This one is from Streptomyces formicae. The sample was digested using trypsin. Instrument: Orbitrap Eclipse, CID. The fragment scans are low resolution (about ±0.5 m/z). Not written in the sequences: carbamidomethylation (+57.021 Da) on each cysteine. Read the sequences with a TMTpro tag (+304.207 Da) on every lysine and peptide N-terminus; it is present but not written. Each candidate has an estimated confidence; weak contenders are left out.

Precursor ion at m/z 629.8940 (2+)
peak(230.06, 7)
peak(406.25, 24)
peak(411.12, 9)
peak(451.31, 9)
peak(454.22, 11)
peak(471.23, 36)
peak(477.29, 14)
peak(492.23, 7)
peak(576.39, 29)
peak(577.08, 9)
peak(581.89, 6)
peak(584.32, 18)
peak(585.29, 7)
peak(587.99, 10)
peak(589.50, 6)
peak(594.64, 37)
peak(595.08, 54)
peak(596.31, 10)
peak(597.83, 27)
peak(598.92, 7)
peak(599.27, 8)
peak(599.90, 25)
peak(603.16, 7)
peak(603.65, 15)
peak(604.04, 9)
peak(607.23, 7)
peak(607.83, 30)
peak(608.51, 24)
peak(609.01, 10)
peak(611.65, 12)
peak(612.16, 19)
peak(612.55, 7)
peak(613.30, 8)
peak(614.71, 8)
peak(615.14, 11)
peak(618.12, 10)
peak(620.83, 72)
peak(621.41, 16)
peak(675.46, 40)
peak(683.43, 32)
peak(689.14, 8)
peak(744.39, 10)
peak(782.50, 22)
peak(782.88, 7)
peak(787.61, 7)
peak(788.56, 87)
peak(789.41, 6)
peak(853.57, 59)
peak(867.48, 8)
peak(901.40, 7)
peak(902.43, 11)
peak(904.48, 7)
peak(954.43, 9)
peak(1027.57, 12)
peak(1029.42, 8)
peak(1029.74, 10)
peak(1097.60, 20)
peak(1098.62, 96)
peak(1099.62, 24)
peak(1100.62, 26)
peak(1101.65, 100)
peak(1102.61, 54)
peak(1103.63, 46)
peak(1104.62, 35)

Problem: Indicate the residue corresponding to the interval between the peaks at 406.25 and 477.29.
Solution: The step is 71.04; alanine (A) has residue mass 71.04 and matches it.

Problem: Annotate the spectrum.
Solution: {"y5": 471.23, "y6 +I": 584.32, "y7 +V": 683.43, "y8 +V": 782.50, "y9 +A": 853.57, "b1 +T": 406.25, "b2 +A": 477.29, "b3 +V": 576.39, "b4 +V": 675.46, "b5 +I": 788.56, "b8 +PAA": 1027.57, "y5-NH3": 454.22, "b6-H2O": 867.48, "p-H2O 2+": 620.83, "y6 13C": 585.29, "b5 13C": 789.41}

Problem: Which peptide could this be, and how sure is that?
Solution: TAVVIPAAGR, 99%

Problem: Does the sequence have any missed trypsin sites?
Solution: Zero.

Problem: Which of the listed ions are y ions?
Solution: y5, y6, y7, y8 and y9.